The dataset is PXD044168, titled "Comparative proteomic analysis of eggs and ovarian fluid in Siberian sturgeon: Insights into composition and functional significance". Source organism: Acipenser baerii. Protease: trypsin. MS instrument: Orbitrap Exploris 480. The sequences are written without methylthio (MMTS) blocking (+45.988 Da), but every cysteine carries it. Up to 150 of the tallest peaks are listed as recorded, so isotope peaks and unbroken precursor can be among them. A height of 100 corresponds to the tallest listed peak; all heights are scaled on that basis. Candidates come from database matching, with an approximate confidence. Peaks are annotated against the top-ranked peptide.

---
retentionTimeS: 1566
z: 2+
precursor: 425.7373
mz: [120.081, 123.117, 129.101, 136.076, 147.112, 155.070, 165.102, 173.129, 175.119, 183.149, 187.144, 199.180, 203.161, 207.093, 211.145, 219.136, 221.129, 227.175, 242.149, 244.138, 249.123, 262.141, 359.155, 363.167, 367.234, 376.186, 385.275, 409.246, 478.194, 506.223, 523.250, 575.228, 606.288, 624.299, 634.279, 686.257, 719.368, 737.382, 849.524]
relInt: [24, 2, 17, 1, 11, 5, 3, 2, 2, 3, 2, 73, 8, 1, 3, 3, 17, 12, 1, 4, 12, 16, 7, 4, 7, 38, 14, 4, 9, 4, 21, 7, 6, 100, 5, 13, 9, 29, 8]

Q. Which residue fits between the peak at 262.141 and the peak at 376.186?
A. The step is 114.045; asparagine (N) has residue mass 114.043 and matches it.

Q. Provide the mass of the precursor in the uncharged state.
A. Multiplying (m/z − 1.00728) by 2 gives a neutral mass of 849.460 Da.

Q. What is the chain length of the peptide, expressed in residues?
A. Residues: 7.

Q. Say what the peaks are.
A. y5 at 624.299, a2 at 199.180, y3 at 376.186, y6 at 737.382, imm(F) at 120.081, y4 at 523.250, y1-H2O at 129.101, int TF-CO at 221.129, y2 at 262.141, int TF at 249.123, b2 at 227.175, y1 at 147.112, y6-H2O at 719.368, int TFND at 478.194, y3-NH3 at 359.155, y5-H2O at 606.288, y4-NH3 at 506.223, int TFN at 363.167

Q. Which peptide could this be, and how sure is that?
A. IITFNDK
Conf.: almost certain, 99%

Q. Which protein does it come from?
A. Guanylate cyclase (EOD39_8564, A0A662YZ26, Acipenser ruthenus), residues 2431 to 2437; number of other genes with the same peptide: 1.

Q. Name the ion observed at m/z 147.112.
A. Ion: y1. m/z: 147.112. Corresponds to the last residue (K), charge 1+.

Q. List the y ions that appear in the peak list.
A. y1, y2, y3, y4, y5 and y6.

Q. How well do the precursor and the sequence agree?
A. Theory gives m/z 425.7371; the error is then +0.5 ppm.